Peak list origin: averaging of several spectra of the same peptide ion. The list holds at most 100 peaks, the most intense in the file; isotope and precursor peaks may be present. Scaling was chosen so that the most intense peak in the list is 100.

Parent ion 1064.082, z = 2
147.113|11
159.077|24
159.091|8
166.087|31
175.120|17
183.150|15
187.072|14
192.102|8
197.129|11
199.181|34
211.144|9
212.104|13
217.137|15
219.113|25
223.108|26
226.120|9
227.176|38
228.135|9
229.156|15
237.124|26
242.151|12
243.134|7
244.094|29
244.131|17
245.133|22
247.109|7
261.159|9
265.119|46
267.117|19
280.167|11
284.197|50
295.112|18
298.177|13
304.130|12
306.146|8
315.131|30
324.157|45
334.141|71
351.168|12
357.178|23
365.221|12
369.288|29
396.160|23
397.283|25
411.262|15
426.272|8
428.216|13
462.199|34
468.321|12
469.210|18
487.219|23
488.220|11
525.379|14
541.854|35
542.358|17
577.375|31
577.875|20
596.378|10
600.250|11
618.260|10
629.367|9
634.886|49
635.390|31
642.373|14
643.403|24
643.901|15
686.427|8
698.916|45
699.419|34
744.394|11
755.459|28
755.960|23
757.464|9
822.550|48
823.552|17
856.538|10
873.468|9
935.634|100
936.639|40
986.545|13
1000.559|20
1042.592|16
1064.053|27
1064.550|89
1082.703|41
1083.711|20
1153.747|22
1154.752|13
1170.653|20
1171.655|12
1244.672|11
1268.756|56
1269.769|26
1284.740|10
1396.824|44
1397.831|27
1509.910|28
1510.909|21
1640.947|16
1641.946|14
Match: ILGLKPTVIFADQIMYTGF
Reliability: 99%
Could also be: none
Molecular formula: C102H159N21O26S | Theoretical neutral mass: 2126.1486 Da | Backbone bonds with an ion: 15 of 18 | Taxon: Escherichia coli | Residues whose order the peaks leave open: P6-V8
Peak assignments: 159.077: internal TG | 166.087: y1 | 187.072: internal AD | 199.181: a2 | 217.137: internal IM-CO | 219.113: internal FA | 223.108: y2 | 227.176: b2 | 237.124: internal YT-CO | 242.151: internal QI | 244.094: internal DQ | 245.133: internal IM | 247.109: internal YT-H2O | 261.159: internal IF | 265.119: internal YT | 267.117: internal MY-CO | 280.167: internal PTV-H2O | 284.197: b3 | 295.112: internal MY | 298.177: internal PTV | 306.146: y3-H2O | 315.131: internal ADQ | 324.157: y3 | 334.141: internal FAD | 357.178: internal DQI | 369.288: a4 | 396.160: internal MYT | 397.283: b4 | 411.262: internal PTVI | 426.272: internal KPTV | 428.216: internal ADQI | 462.199: internal FADQ | 468.321: b9++ | 469.210: y4-H2O | 487.219: y4 | 488.220: internal DQIM | 525.379: b5 | 541.854: b10++ | 542.358: b10++ isotope | 577.375: b11++ | 577.875: b11++ isotope | 600.250: y5-H2O | 618.260: y5 | 629.367: internal PTVIFA | 634.886: b12++ | 635.390: b12++ isotope | 698.916: b13++ | 699.419: b13++ isotope | 755.459: b14++ | 755.960: b14++ isotope | 822.550: b8 | 823.552: b8 isotope | 935.634: b9 | 936.639: b9 isotope | 1082.703: b10 | 1083.711: b10 isotope | 1153.747: b11 | 1154.752: b11 isotope | 1268.756: b12 | 1269.769: b12 isotope | 1396.824: b13 | 1397.831: b13 isotope | 1509.910: b14 | 1510.909: b14 isotope | 1640.947: b15 | 1641.946: b15 isotope

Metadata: Sample organism: Escherichia coli. Fragmentation was carried out by HCD.